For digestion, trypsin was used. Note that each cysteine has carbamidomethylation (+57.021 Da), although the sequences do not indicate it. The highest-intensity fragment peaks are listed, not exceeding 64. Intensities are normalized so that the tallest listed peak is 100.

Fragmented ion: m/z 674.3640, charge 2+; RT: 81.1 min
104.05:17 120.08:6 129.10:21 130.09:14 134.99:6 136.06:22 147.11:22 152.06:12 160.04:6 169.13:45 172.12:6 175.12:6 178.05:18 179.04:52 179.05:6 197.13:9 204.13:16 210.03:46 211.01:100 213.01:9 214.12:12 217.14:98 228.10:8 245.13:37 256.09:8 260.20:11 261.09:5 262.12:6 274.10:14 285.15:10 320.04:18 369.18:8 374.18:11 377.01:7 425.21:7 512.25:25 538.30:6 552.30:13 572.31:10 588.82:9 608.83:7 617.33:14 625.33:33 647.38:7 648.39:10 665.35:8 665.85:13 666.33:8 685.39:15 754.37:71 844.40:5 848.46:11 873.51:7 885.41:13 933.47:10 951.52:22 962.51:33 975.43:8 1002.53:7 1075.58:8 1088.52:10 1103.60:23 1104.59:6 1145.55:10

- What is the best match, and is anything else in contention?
  MLTEQEKDIIK
Est. probability: 99%
Runners-up: nothing close

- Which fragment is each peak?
  104.05 = imm M, 129.10 = y1-H2O, 130.09 = y1-NH3, 147.11 = y1, 217.14 = a2, 245.13 = b2, 260.20 = y2, 552.30 = y9 2+, 608.83 = y10 2+, 665.35 = precursor-H2O 2+, 665.85 = precursor-NH3 2+, 873.51 = y7, 975.43 = b8, 1002.53 = y8, 1088.52 = b9, 1103.60 = y9

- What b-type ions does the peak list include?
  b2, b8 and b9.

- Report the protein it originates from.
  nitric oxide dioxygenase (YHB, A0A0U1MVU7), residues 1 to 11; it is shared, with other genes numbering 12.